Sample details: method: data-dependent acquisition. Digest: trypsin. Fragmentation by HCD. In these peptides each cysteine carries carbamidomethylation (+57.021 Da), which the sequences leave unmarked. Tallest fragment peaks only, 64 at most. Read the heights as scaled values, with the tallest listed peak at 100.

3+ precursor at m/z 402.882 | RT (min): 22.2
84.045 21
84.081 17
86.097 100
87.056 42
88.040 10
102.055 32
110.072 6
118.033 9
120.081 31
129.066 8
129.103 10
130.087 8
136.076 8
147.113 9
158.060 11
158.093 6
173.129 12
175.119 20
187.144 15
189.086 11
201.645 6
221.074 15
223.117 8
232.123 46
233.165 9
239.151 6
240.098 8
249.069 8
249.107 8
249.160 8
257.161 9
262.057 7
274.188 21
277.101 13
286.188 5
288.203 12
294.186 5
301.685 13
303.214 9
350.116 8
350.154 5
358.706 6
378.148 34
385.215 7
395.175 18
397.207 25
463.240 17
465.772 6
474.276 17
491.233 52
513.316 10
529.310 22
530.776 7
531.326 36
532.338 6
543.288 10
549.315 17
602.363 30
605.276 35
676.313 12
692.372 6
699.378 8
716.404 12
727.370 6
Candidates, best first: no peptide assigned
Precursor neutral mass: 1205.624 Da